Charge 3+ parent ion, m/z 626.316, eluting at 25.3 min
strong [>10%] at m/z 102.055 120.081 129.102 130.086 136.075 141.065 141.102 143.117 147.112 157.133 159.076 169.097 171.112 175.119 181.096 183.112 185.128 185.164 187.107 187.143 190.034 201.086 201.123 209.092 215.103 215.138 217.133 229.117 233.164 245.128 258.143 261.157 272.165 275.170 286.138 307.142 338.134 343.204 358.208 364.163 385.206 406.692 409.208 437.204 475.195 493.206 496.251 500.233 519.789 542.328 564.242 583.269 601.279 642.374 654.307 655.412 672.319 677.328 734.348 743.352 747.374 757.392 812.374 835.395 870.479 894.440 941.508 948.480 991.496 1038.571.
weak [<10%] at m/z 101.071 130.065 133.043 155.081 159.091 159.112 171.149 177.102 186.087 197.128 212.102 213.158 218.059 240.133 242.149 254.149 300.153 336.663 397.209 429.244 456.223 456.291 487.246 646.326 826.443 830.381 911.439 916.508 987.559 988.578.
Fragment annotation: 147.112: y1 +K, 307.142: y2 +C[Carbamidomethyl], 364.163: y3 +G, 493.206: y4 +E, 564.242: y5 +A, 677.328: y6 +I, 734.348: y7 +G, 835.395: y8 +T, 948.480: y9 +I, 171.112: b1 +[Carbamidomethyl]-L, 286.138: b2 +D, 385.206: b3 +V, 500.233: b4 +D, 601.279: b5 +T, 672.319: b6 +A, 743.352: b7 +A, 830.381: b8 +S, 129.102: y1-H2O, 130.086: y1-NH3, 475.195: y4-H2O, 583.269: b5-H2O, 654.307: b6-H2O, 812.374: b8-H2O, 911.439: b9-H2O, 143.117: a1, 258.143: a2, 141.065: int(AS-H2O), 157.133: int(IA-CO), 159.076: int(AS), 159.112: int(SV-CO), 169.097: int(SV-H2O), 185.128: int(IA), 185.164: int(VI-CO), 187.107: int(SV), 187.143: int(IT-CO), 197.128: int(IT-H2O), 201.086: int(AE), 213.158: int(VI), 215.103: int(DV), 215.138: int(IT), 218.059: int(GC[Carbamidomethyl]), 242.149: int(GIA), 102.055: E immonium, 133.043: C(cam) immonium
Putative peptide: [Carbamidomethyl]-LDVDTAASVITGIAEGC[Carbamidomethyl]K (strong)
Modified residues: carbamidomethylation on the N-terminus and carbamidomethylation on C17
Cleavages seen: 17 of 17
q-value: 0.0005
Order not shown by the fragments: none

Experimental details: Proteolysis was carried out with trypsin. Instrument used: Q Exactive HF. Fragmentation used: HCD.